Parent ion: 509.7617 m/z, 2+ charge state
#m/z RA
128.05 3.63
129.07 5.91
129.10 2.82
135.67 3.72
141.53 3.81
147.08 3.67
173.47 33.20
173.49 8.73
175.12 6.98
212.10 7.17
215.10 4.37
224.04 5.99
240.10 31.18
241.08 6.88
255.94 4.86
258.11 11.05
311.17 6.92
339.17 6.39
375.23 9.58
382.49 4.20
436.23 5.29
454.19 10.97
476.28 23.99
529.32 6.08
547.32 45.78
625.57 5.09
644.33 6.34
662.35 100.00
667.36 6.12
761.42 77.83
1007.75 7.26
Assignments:
175.12 y1
215.10 int VD
240.10 b2-H2O
241.08 b2-NH3
258.11 b2
339.17 b3-H2O
375.23 y3
436.23 y8-H2O 2+
454.19 b4-H2O
476.28 y4
529.32 y5-H2O
547.32 y5
644.33 y6-H2O
662.35 y6
761.42 y7
Potential peptides:
1. EQVDATTVR (prob. 99%)
Mods: none
Chemical formula: C41H71N13O17
Intensity explained: 76%
Bond coverage: 6 of 8
Species: Schizosaccharomyces japonicus
Residues the ladder does not order: E1-Q2, T7-V8

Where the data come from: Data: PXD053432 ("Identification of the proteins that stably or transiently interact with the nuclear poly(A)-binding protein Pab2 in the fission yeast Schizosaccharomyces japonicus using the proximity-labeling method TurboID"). Biological source: Schizosaccharomyces japonicus. Cells lysed in RIPA buffer; biotinylated proteins captured on streptavidin beads, trypsin-digested, desalted on SOLAµ plates; label-free nanoLC-MS/MS (Easy-nLC 1200, 60-min C18 gradient) on Orbitrap Fusion; MaxQuant search. Sample conditions: material: vegetative cells; genotype: parental strain (untagged); treatment: no bait (parental control); extract: streptavidin enrichment of biotinylated proteins. Proteins were cut into peptides with trypsin. Acquisition: HCD on Orbitrap Fusion.